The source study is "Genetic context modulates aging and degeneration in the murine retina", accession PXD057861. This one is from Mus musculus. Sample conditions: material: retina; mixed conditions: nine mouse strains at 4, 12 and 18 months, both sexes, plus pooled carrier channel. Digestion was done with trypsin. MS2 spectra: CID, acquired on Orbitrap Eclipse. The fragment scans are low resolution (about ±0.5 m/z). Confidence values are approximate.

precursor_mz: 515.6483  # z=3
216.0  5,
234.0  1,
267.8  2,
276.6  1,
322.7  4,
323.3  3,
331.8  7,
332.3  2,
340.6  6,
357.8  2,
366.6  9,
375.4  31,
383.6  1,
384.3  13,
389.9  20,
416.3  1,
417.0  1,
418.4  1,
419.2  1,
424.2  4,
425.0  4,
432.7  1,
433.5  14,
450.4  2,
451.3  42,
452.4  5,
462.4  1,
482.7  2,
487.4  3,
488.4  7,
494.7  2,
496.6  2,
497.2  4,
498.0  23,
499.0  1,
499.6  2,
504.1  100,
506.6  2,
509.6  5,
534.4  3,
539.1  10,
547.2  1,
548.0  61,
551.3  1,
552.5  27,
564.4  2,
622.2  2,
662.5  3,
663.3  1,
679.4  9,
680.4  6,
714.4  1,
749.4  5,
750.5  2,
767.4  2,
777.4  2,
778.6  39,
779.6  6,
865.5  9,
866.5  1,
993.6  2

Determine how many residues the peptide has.
9 residues in total.

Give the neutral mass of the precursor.
Multiplying (m/z − 1.00728) by 3 gives a neutral mass of 1543.923 Da.

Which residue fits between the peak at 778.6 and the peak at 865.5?
Subtraction gives 86.9, which matches the residue mass of serine (S) (87.0).

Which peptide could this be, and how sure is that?
#1 (tmtpro)-LGFGVSQTK(tmtpro) (confidence 99%)

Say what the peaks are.
375.4 is y4-H2O^2, 384.3 is y4^2, 389.9 is b5^2, 433.5 is b6^2, 451.3 is y1, 452.4 is y1+i, 488.4 is b7-H2O^2, 534.4 is y2-H2O, 539.1 is b8-H2O^2, 548.0 is b8^2, 552.5 is y2, 662.5 is y3-H2O, 679.4 is b4, 778.6 is b5, 779.6 is b5+i, 865.5 is b6, 993.6 is b7

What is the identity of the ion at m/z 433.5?
The peak at m/z 433.5 belongs to b6^2, i.e. the first 6 residues (LGFGVS), charge 2+.

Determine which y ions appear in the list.
y1, y2 and y4.

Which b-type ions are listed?
b4, b5, b6, b7 and b8.

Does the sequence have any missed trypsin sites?
It has none.